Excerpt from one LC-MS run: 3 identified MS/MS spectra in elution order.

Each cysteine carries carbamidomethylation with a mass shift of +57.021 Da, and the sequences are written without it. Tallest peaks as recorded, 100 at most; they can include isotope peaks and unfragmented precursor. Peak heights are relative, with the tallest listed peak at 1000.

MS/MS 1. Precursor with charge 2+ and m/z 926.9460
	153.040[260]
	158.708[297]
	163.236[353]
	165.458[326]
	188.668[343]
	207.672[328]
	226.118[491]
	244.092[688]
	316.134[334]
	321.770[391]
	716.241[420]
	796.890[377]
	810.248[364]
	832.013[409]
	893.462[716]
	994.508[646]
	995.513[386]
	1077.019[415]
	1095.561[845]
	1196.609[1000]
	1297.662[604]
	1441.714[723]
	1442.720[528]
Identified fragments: 226.12 -> int(QP); 244.09 -> b2; 796.89 -> y17-NH3++; 893.46 -> y9; 994.51 -> y10; 995.51 -> y10 isotope; 1095.56 -> y11; 1196.61 -> y12; 1297.66 -> y13; 1441.71 -> y15; 1442.72 -> y15 isotope
Candidate: DQPAGSTTTTTTASGTTVR
Conf.: 90%
Chemical formula: C73H125N23O33; Residues the ladder does not order: D1-Q2, P3-A4, G5-S6, T11-R19

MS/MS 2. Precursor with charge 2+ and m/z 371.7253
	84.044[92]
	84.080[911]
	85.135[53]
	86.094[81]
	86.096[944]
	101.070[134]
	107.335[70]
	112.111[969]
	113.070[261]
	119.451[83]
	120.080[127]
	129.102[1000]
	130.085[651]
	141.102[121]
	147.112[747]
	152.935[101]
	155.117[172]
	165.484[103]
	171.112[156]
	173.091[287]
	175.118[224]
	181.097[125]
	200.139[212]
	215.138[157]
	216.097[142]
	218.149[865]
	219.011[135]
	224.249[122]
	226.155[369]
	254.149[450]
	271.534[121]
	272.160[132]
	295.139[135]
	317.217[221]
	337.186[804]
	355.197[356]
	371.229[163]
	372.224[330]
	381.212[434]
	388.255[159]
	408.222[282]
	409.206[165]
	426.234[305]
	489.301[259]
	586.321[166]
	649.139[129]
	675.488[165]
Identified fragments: 84.08 -> immonium K-NH3; 86.10 -> immonium L/I; 112.11 -> a1; 129.10 -> y1-H2O; 130.09 -> y1-NH3; 147.11 -> y1; 171.11 -> int(AV); 173.09 -> int(TA); 200.14 -> y2-H2O; 216.10 -> int(NT); 218.15 -> y2; 226.16 -> a2; 254.15 -> b2; 272.16 -> int(TAV); 317.22 -> y3; 337.19 -> b3-H2O; 355.20 -> b3; 388.26 -> y4; 408.22 -> b4-H2O; 409.21 -> b4-NH3; 426.23 -> b4; 489.30 -> y5; 586.32 -> y6-NH3
Candidate: [Delta:H(2)C(2)]-INTAVAK
Conf.: 90%
Residues the ladder does not order: I1-N2

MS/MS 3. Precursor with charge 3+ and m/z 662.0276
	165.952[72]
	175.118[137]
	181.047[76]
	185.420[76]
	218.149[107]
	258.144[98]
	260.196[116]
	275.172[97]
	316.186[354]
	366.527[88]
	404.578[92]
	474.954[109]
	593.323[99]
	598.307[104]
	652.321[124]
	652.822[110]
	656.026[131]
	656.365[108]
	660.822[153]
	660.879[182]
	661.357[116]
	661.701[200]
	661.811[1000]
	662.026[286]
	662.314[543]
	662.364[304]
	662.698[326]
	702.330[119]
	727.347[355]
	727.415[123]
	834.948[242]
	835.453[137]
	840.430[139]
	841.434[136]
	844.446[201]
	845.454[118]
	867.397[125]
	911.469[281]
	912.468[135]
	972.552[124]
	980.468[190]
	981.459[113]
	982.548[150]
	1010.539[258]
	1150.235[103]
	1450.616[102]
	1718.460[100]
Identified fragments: 258.14 -> y2-NH3; 275.17 -> y2; 598.31 -> b5; 727.35 -> b6; 840.43 -> b7; 841.43 -> b7 isotope; 844.45 -> y8; 845.45 -> y8 isotope; 911.47 -> b8; 912.47 -> b8 isotope; 972.55 -> y9; 982.55 -> a9; 1010.54 -> b9
Candidate: RNNNVEIAVKDNGIGIQK as its M+2 isotope
Conf.: 90%
Chemical formula: C83H144N28O28; Residues the ladder does not order: R1-V5, D11-I16, Q17-K18

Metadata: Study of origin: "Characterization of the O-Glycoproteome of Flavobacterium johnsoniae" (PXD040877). Species of origin: Flavobacterium johnsoniae UW101. Recorded for this sample: strain: UW101; extract: SDS-PAGE gel bands, trypsin digest. Digestion enzyme: trypsin. The peptides were measured on Orbitrap Fusion Lumos.